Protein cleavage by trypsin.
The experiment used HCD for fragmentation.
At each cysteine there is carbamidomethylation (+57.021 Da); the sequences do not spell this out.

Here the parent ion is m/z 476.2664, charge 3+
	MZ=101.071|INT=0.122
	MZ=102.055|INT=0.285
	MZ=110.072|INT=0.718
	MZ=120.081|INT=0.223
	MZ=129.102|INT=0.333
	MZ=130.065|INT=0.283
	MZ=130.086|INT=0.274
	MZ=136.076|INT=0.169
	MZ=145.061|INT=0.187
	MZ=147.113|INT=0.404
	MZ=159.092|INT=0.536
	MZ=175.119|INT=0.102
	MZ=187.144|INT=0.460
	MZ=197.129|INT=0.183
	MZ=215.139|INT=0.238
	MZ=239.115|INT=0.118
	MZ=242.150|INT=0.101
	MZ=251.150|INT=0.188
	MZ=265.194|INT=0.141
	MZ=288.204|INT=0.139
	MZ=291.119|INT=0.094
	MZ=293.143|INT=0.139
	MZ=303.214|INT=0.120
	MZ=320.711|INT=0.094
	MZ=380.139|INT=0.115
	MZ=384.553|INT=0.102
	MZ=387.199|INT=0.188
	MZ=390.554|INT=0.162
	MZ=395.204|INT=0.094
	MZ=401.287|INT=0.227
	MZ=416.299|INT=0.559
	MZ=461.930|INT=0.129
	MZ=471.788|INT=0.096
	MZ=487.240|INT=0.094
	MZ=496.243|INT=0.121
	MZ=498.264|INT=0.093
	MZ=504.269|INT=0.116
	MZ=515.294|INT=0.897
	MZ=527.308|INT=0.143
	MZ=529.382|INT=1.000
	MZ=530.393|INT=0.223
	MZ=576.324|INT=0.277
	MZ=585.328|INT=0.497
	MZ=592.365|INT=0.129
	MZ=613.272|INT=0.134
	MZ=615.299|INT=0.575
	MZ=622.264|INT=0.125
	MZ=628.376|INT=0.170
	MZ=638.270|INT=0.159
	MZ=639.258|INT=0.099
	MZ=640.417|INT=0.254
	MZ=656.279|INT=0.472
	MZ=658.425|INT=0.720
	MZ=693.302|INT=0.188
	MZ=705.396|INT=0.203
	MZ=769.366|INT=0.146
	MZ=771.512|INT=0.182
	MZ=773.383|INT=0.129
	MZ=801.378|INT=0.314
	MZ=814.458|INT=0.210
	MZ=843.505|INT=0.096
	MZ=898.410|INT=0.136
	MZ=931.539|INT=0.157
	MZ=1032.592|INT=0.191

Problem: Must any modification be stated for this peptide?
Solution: Yes. To be listed: carbamylation on the N-terminus.

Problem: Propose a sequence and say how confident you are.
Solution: (+43.01)-TLHTCLELLRK (confidence 99%)

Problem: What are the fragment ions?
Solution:
| m/z | ion |
|---|---|
| 102.055 | imm E |
| 110.072 | imm H |
| 129.102 | y1-H2O |
| 130.086 | y1-NH3 |
| 145.061 | b1 |
| 147.113 | y1 |
| 239.115 | HT internal |
| 251.150 | LH internal |
| 265.194 | y4(2+) |
| 303.214 | y2 |
| 320.711 | y5-H2O(2+) |
| 390.554 | y9(3+) |
| 395.204 | b3 |
| 416.299 | y3 |
| 529.382 | y4 |
| 576.324 | y9-H2O(2+) |
| 585.328 | y9(2+) |
| 638.270 | b5-H2O |
| 640.417 | y5-H2O |
| 656.279 | b5 |
| 658.425 | y5 |
| 769.366 | b6 |
| 771.512 | y6 |
| 898.410 | b7 |
| 931.539 | y7 |
| 1032.592 | y8 |